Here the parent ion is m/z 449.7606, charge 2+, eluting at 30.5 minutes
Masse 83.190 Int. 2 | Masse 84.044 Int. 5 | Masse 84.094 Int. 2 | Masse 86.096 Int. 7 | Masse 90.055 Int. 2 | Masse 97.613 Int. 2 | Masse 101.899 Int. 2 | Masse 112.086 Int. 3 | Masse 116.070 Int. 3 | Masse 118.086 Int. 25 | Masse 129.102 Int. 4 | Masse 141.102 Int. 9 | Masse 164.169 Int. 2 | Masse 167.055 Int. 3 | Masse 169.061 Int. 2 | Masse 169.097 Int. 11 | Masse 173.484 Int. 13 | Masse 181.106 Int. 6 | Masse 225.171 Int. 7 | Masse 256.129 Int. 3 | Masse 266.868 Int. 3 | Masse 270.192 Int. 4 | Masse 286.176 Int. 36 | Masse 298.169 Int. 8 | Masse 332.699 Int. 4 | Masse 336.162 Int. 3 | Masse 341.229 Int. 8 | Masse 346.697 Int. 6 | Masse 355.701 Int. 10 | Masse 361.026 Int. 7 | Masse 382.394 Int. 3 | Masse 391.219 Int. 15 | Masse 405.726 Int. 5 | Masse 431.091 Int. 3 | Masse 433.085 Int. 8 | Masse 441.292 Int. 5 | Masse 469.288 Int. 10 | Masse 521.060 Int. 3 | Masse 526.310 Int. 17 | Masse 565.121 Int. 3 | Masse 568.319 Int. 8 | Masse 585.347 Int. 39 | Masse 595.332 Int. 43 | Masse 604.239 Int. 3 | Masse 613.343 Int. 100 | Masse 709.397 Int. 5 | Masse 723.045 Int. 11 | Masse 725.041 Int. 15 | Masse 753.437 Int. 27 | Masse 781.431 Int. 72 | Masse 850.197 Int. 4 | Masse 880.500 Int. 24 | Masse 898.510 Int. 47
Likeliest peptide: RLAQGSPAV [high]
Modified residues: none
Calculated mass: 897.5032 Da
Intensity explained: 76%
Cleavages seen: 7 of 8
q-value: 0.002
Ions assigned: 84.04 is Imm-Q-17; 86.10 is Imm-L/I; 112.09 is Imm-R-17; 118.09 is y1; 141.10 is internal-PA-28; 169.10 is internal-PA; 256.13 is internal-SPA; 270.19 is b2; 286.18 is y3; 298.17 is b6-18^2; 341.23 is b3; 346.70 is b7-18^2; 355.70 is b7^2; 391.22 is b8^2; 441.29 is a4; 469.29 is b4; 526.31 is b5; 585.35 is a6; 595.33 is b6-18; 613.34 is b6; 753.44 is a8; 781.43 is b8; 898.51 is p

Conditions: The sample analysed here came from Homo sapiens. Sample details: run type: fraction series; strain: SK-N-MC expressing HLA-A*02:01; material: cells; health: Ewing sarcoma; treatment: untreated; extract: HLA class I peptides (bb7.2 immunoprecipitation); fraction: 1. No protease step here; the peptides were measured undigested. Analysis was carried out on Orbitrap Fusion.